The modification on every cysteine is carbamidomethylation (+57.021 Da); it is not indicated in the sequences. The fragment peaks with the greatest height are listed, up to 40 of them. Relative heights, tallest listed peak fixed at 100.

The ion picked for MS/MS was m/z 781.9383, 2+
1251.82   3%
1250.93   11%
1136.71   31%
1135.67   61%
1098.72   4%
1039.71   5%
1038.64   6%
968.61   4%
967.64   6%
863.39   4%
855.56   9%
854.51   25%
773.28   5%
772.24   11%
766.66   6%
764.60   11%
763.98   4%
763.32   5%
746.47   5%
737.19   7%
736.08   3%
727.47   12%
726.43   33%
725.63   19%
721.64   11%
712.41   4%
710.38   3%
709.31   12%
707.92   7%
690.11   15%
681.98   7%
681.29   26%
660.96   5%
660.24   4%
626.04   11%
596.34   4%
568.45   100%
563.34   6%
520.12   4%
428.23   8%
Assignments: 428.23 (b4) | 563.34 (y4) | 568.45 (y9(2+)) | 596.34 (b6) | 626.04 (y10(2+)) | 690.11 (y11(2+)) | 709.31 (b7) | 710.38 (b7 isotope) | 725.63 (y12(2+)) | 726.43 (y5) | 727.47 (y5 isotope) | 854.51 (y6) | 855.56 (y6 isotope) | 967.64 (y7) | 968.61 (y7 isotope) | 1038.64 (y8) | 1135.67 (y9) | 1136.71 (y9 isotope)
Proposed peptide: LAQDPALKYQFLR
Est. probability: 0.99
Formula: C73H115N19O19
Mass error: +0.2 ppm
Explained intensity: 70%
Observed mass: 1561.862 Da
Order not fixed by the main ion series: Q10-R13

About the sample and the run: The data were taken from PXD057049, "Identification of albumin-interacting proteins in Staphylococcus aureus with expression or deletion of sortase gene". The biological source of the sample is Staphylococcus aureus. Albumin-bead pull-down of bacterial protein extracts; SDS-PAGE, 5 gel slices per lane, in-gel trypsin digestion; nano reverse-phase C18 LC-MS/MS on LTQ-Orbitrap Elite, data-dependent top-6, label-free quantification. Experimental condition: genotype: srtA deletion; treatment: albumin bait; extract: albumin pull-down. The enzyme used for digestion was trypsin. MS/MS on LTQ Orbitrap Elite, fragmentation by CID. Fragment m/z values are accurate only to about 0.5.